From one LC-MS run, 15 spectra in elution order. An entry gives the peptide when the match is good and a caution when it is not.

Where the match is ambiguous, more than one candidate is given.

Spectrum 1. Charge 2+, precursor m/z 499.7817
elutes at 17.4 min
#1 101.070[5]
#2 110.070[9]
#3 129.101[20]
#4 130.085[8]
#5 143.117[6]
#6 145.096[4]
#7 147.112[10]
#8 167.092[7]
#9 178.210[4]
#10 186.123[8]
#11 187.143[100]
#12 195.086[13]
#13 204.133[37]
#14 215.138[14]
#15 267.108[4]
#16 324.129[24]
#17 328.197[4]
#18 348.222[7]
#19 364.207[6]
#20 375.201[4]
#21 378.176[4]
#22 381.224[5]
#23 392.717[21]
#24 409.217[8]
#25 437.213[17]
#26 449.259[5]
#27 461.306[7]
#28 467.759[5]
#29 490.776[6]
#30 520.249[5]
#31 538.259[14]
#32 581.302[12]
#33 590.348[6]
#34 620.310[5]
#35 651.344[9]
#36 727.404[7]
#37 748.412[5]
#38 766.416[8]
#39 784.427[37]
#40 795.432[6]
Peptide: unassigned

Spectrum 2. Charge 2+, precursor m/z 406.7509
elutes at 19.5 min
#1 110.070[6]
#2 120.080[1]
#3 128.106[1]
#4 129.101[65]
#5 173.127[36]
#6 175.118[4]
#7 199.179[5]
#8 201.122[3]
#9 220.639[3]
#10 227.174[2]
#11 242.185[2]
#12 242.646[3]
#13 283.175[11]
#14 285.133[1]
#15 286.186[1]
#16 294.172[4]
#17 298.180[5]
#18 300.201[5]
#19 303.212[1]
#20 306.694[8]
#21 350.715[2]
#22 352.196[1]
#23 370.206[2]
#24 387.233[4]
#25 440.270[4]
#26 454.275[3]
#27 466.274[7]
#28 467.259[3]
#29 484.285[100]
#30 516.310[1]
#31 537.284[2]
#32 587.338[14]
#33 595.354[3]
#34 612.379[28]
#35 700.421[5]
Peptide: SIKPSPR[Dimethyl]
ID confidence: likely, 75%
Annotated peaks: 173.127: a_2; 201.122: b_2; 242.185: internal IK; 242.646: y_4²⁺; 283.175: y_2-NH3; 298.180: y_5-NH3²⁺; 300.201: y_2; 306.694: y_5²⁺; 370.206: y_3-NH3; 387.233: y_3; 466.274: y_4-H2O; 467.259: y_4-NH3; 484.285: y_4; 595.354: y_5-NH3; 612.379: y_5

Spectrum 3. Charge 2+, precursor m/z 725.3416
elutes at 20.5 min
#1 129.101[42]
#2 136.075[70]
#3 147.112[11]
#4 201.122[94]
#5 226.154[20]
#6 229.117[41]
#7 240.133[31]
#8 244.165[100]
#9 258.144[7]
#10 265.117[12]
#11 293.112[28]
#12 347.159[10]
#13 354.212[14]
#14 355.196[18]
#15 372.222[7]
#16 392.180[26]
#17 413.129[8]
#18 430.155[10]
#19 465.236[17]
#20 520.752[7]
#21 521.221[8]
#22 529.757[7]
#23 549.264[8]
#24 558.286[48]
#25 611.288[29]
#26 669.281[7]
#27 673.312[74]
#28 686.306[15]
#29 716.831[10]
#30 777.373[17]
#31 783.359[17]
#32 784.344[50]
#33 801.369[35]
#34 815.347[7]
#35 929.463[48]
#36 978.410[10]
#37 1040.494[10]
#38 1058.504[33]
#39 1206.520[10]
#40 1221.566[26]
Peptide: DIYEKQN[Deamidated]GEQPK
ID confidence: confident, 99%
Annotated peaks: 129.101: y_1-H2O; 136.075: Imm-Y; 147.112: y_1; 201.122: a_2; 226.154: y_2-H2O; 229.117: b_2; 240.133: internal EK-H2O; 244.165: y_2; 258.144: internal EK; 265.117: internal YE-CO; 293.112: internal YE; 354.212: y_3-H2O; 355.196: y_3-NH3; 372.222: y_3; 392.180: b_3; 430.155: internal QN[Deamidated]GE; 465.236: y_8²⁺; 520.752: y_9-H2O²⁺; 521.221: b_4; 529.757: y_9²⁺; 549.264: internal YEKQ; 558.286: y_5; 611.288: y_10²⁺; 673.312: y_6; 716.831: precursor-NH3²⁺; 777.373: b_6; 783.359: y_7-H2O; 784.344: y_7-NH3; 801.369: y_7; 929.463: y_8; 1040.494: y_9-H2O; 1058.504: y_9; 1206.520: b_10; 1221.566: y_10

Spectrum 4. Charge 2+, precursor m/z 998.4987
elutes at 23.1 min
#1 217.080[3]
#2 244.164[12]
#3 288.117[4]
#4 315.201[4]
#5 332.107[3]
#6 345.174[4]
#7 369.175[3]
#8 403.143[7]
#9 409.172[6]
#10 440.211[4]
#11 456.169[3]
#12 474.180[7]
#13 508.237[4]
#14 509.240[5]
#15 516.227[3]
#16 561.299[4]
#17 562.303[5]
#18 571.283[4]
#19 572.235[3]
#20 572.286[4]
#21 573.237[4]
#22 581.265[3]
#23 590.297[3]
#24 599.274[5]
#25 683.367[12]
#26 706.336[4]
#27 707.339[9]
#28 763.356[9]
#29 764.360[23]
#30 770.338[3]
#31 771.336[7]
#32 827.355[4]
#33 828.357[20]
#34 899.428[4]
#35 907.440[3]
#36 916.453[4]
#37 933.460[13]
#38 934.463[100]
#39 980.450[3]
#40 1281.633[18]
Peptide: IDTDAAKPAGSGSAAPAAEAPK
ID confidence: possible, 60%
Annotated peaks: 244.164: y_2; 315.201: y_3; 516.227: b_5; 683.367: y_7; 1281.633: y_15

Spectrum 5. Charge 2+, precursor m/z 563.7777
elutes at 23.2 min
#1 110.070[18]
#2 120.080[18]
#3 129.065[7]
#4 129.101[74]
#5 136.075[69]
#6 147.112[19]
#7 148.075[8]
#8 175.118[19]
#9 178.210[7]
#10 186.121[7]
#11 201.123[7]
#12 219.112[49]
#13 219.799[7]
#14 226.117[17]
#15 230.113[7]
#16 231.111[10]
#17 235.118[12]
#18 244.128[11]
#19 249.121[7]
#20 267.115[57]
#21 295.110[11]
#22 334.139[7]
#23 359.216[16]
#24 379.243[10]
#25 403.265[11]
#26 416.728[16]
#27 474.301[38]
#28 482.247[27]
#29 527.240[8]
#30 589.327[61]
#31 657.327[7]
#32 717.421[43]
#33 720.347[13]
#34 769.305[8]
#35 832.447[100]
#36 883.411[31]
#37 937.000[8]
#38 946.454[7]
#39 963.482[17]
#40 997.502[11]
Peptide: YMDKDATVR[Dimethyl]
ID confidence: possible, 50%
Annotated peaks: 136.075: Imm-Y; 186.121: y_1-NH3; 201.123: internal TV; 244.128: internal DK; 267.115: a_2; 295.110: b_2; 359.216: y_6²⁺; 403.265: y_3; 416.728: y_7²⁺; 474.301: y_4; 482.247: y_8²⁺; 589.327: y_5; 717.421: y_6; 832.447: y_7; 946.454: y_8-NH3; 963.482: y_8

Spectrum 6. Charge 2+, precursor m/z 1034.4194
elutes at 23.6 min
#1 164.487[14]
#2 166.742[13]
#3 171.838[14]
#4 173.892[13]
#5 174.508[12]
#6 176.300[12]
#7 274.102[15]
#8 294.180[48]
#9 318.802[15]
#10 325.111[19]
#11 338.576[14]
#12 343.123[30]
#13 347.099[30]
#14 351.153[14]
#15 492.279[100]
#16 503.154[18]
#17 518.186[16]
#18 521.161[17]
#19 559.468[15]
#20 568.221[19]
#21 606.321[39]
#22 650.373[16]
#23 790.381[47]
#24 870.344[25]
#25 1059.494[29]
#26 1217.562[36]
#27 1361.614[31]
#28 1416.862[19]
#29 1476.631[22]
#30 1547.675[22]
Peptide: ADC[Carbamidomethyl]SSADGSSAGGHW[Oxidation]NPTFK
ID confidence: unlikely, 35%
Annotated peaks: 274.102: internal SAD; 294.180: y_2; 347.099: b_3; 492.279: y_4; 503.154: b_5-H2O; 521.161: b_5; 606.321: y_5; 790.381: y_6-H2O; 1059.494: y_9; 1217.562: y_11; 1361.614: y_13; 1476.631: y_14; 1547.675: y_15

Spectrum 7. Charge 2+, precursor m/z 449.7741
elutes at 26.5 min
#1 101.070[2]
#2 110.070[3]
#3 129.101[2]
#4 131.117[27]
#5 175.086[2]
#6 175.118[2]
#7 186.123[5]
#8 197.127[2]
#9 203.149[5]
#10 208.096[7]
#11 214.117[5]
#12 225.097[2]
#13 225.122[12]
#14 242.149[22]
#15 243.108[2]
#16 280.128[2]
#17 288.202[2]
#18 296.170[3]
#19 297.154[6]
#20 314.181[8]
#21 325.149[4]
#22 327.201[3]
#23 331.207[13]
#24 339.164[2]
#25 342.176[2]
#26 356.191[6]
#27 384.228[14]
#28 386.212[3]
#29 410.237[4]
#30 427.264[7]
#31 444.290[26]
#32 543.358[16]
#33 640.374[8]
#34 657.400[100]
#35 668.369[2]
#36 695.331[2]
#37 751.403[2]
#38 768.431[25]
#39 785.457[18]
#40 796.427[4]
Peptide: LQNVLQR[Dimethyl]
ID confidence: likely, 75%
Could also be: IQNVLQR[Dimethyl] [unlikely, 15%]
Annotated peaks (top candidate): 101.070: Imm-Q; 186.123: y_1-NH3; 203.149: y_1; 214.117: internal NV; 225.122: b_2-NH3; 242.149: b_2; 243.108: internal QN; 314.181: y_2-NH3; 327.201: internal NVL; 331.207: y_2; 339.164: b_3-NH3; 342.176: internal QNV; 356.191: b_3; 427.264: y_3-NH3; 444.290: y_3; 543.358: y_4; 640.374: y_5-NH3; 657.400: y_5; 768.431: y_6-NH3; 785.457: y_6

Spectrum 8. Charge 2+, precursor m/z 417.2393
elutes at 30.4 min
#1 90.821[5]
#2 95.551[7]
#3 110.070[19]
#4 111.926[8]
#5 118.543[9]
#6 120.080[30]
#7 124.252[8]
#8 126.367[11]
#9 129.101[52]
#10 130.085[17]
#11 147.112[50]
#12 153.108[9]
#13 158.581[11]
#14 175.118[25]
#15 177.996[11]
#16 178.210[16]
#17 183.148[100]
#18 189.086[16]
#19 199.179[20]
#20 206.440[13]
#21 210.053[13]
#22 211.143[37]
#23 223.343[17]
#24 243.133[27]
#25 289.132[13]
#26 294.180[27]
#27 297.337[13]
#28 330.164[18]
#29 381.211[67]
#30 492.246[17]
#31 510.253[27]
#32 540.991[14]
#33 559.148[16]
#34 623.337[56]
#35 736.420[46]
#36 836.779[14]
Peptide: PLLESFK
ID confidence: confident, 98%
Annotated peaks: 120.080: Imm-F; 129.101: y_1-H2O; 130.085: y_1-NH3; 147.112: y_1; 183.148: a_2; 211.143: b_2; 243.133: internal LE; 294.180: y_2; 330.164: internal LES; 381.211: y_3; 492.246: y_4-H2O; 510.253: y_4; 623.337: y_5; 736.420: y_6

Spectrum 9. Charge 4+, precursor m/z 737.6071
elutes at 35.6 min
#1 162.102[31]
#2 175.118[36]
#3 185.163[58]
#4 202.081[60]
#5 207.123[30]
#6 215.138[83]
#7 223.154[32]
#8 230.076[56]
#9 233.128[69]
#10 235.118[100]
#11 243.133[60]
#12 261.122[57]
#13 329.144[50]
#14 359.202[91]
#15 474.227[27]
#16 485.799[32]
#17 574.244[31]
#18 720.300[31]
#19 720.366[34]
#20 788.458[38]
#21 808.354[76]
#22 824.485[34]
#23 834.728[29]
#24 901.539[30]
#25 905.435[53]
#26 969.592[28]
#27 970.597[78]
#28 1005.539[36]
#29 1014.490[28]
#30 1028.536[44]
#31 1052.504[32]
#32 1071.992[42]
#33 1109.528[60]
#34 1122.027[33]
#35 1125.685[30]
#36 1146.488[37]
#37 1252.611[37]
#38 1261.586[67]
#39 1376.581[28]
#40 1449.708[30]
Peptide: IETTPYVDSFKDTPDKGFGQFVDSPR via the M+1 peak
ID confidence: probable, 90%
Annotated peaks: 175.118: y_1; 215.138: a_2; 243.133: b_2; 359.202: y_3; 474.227: y_4; 720.366: y_6; 834.728: y_22³⁺; 905.435: y_8; 1014.490: y_18²⁺; 1052.504: y_9; 1071.992: y_19²⁺; 1109.528: y_10; 1449.708: y_13

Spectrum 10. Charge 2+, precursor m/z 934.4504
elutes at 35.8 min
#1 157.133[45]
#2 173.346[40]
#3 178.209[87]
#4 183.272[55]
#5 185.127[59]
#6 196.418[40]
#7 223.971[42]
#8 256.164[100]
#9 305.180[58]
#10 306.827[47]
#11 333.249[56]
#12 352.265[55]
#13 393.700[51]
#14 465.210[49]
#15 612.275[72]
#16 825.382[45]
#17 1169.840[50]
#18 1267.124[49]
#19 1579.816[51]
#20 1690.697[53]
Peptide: AIALM[Oxidation]N[Deamidated]GIQGNGVFC[Carbamidomethyl]TGK
ID confidence: possible, 45%
Could also be: AIALM[Oxidation]NGIQGN[Deamidated]GVFC[Carbamidomethyl]TGK [unlikely, 30%]
Annotated peaks (top candidate): 157.133: a_2; 185.127: b_2; 256.164: b_3; 305.180: y_3; 465.210: y_4; 612.275: y_5

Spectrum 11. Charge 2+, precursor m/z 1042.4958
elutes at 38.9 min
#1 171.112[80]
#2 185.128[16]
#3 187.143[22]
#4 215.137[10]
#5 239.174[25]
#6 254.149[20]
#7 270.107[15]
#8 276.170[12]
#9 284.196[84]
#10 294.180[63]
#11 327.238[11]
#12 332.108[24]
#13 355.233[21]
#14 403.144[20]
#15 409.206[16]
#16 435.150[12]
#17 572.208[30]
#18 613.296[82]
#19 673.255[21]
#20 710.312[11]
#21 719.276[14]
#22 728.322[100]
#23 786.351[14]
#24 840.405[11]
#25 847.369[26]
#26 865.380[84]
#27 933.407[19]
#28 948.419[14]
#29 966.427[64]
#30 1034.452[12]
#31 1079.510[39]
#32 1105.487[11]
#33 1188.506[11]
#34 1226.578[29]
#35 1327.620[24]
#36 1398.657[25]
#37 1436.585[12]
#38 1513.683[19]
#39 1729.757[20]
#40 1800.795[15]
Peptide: AVIASEDATFLTHN[Deamidated]GFDFK
ID confidence: confident, 99%
Annotated peaks: 171.112: b_2; 185.128: internal IA; 187.143: internal LT-CO; 215.137: internal LT; 276.170: y_2-H2O; 284.196: b_3; 294.180: y_2; 327.238: a_4; 332.108: internal SED; 355.233: b_4; 403.144: internal ASED; 409.206: y_3; 435.150: internal N[Deamidated]GFD; 613.296: y_5; 710.312: y_6-H2O; 728.322: y_6; 840.405: b_9-H2O; 847.369: y_7-H2O; 865.380: y_7; 948.419: y_8-H2O; 966.427: y_8; 1079.510: y_9; 1226.578: y_10; 1327.620: y_11; 1398.657: y_12; 1513.683: y_13; 1729.757: y_15; 1800.795: y_16

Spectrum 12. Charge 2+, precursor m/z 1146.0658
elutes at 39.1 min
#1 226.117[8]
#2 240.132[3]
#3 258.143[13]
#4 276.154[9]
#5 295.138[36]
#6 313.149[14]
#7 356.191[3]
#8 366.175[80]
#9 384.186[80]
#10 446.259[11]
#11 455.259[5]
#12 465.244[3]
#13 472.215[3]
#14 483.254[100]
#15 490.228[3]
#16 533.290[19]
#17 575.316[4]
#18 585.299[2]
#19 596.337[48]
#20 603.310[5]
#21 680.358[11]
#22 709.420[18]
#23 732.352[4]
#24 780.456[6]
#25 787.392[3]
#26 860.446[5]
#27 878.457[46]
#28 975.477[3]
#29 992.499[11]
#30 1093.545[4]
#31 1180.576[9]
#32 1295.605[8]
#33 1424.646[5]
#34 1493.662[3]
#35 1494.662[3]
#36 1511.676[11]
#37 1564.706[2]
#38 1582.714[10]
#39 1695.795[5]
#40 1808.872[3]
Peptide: [Delta:H(2)C(2)]-AGASAVILASEDSTNPTFSGIEK
ID confidence: probable, 90%
Annotated peaks: 226.117: b_3; 258.143: y_2-H2O; 276.154: y_2; 295.138: b_4-H2O; 313.149: b_4; 356.191: a_5; 366.175: b_5-H2O; 384.186: b_5; 446.259: y_4; 455.259: a_6; 465.244: b_6-H2O; 483.254: b_6; 490.228: internal PTFSG; 533.290: y_5; 596.337: b_7; 603.310: internal PTFSGI; 680.358: y_6; 709.420: b_8; 780.456: b_9; 860.446: y_8-H2O; 878.457: y_8; 975.477: y_9-NH3; 992.499: y_9; 1093.545: y_10; 1180.576: y_11; 1295.605: y_12; 1424.646: y_13; 1493.662: y_14-H2O; 1494.662: y_14-NH3; 1511.676: y_14; 1564.706: y_15-H2O; 1582.714: y_15; 1695.795: y_16; 1808.872: y_17

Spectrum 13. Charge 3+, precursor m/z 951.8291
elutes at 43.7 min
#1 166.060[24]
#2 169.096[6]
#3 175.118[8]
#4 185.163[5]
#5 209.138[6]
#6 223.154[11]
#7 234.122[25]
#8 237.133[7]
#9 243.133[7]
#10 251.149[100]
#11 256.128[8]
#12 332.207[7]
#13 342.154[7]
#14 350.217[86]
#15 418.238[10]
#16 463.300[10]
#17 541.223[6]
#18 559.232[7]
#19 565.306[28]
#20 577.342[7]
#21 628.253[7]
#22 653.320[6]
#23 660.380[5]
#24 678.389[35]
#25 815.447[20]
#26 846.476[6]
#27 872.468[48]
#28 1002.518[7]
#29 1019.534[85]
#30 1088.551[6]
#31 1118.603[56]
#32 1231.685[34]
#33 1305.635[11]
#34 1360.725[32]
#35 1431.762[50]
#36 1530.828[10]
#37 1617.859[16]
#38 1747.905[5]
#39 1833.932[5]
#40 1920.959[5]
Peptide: IHVINTPASSSESVAELVFGHLFSGVR
ID confidence: confident, 99%
Annotated peaks: 169.096: internal PA; 175.118: y_1; 209.138: internal HV-CO; 223.154: a_2; 237.133: internal HV; 243.133: internal EL; 251.149: b_2; 256.128: internal PAS; 332.207: b_3-H2O; 342.154: internal FGH; 350.217: b_3; 418.238: y_4; 463.300: b_4; 559.232: internal PASSSE; 565.306: y_5; 577.342: b_5; 653.320: b_13-H2O²⁺; 660.380: b_6-H2O; 678.389: b_6; 815.447: y_7; 846.476: b_8; 872.468: y_8; 1019.534: y_9; 1088.551: b_21²⁺; 1118.603: y_10; 1231.685: y_11; 1305.635: b_13-H2O; 1360.725: y_12; 1431.762: y_13; 1530.828: y_14; 1617.859: y_15; 1833.932: y_17; 1920.959: y_18

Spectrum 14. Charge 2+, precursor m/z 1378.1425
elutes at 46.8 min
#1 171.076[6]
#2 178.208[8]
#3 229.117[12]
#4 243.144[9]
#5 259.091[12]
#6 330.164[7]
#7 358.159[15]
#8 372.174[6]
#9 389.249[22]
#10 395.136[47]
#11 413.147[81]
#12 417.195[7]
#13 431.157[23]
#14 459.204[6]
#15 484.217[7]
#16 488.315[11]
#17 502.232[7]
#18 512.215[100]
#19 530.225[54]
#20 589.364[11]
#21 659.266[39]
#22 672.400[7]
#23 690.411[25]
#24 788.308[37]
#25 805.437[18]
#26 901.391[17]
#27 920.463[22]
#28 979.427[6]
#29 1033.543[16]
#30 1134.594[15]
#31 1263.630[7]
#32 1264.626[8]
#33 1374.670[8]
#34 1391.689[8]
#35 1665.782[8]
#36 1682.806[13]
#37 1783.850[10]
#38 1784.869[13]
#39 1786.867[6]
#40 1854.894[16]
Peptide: C[Pyro-carbamidomethyl]VSTVEELATGSFQETIDDTTVNKK
ID confidence: likely, 70%
Annotated peaks: 229.117: internal VE; 243.144: internal NK; 259.091: internal EE; 330.164: internal TVE; 358.159: internal VEE; 372.174: internal EEL; 389.249: y_3; 413.147: b_4-H2O; 417.195: internal STVE; 431.157: b_4; 459.204: internal TVEE; 488.315: y_4; 502.232: a_5; 512.215: b_5-H2O; 530.225: b_5; 589.364: y_5; 659.266: b_6; 672.400: y_6-H2O; 690.411: y_6; 788.308: b_7; 805.437: y_7; 901.391: b_8; 920.463: y_8; 1033.543: y_9; 1134.594: y_10; 1263.630: y_11; 1264.626: y_11 isotope; 1374.670: y_12-NH3; 1391.689: y_12; 1665.782: y_15-NH3; 1682.806: y_15; 1783.850: y_16; 1854.894: y_17

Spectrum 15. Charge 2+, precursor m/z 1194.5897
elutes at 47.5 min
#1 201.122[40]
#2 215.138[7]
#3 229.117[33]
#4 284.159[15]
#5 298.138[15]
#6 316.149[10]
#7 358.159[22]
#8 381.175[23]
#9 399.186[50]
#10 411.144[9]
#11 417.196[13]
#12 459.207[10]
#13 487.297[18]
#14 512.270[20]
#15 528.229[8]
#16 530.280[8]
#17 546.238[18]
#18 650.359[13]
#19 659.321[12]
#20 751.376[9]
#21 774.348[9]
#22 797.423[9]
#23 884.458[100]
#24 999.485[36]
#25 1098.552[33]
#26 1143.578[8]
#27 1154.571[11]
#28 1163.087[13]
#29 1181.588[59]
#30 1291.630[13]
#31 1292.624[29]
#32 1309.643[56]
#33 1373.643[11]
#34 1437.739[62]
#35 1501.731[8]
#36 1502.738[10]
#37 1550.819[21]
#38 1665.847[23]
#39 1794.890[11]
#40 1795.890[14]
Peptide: DISTLEDIKQM[Oxidation]VDSFYANVR[Dimethyl]
ID confidence: probable, 85%
Annotated peaks: 201.122: a_2; 215.138: internal TL; 229.117: b_2; 298.138: b_3-H2O; 316.149: b_3; 358.159: internal LED; 399.186: b_4-H2O; 417.196: b_4; 459.207: internal TLED; 487.297: y_4; 512.270: b_5-H2O; 530.280: b_5; 650.359: y_5; 659.321: b_6; 751.376: y_12²⁺; 774.348: b_7; 797.423: y_6; 884.458: y_7; 999.485: y_8; 1098.552: y_9; 1143.578: b_10; 1181.588: y_10-CH4SO; 1309.643: y_11-CH4SO; 1373.643: y_11; 1437.739: y_12-CH4SO; 1501.731: y_12; 1502.738: y_12 isotope; 1550.819: y_13-CH4SO; 1665.847: y_14-CH4SO; 1794.890: y_15-CH4SO; 1795.890: y_15-CH4SO isotope

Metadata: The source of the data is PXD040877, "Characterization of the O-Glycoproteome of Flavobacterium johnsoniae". Sample: Flavobacterium johnsoniae UW101. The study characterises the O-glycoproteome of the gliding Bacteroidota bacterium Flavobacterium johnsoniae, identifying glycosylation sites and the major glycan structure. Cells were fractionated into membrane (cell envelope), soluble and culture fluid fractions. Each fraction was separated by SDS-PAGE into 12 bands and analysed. Recorded for this sample: strain: UW101; material: soluble fraction; extract: SDS-PAGE gel bands, trypsin digest. Enzymatic digestion was performed using trypsin. Acquisition was done on Orbitrap Fusion Lumos.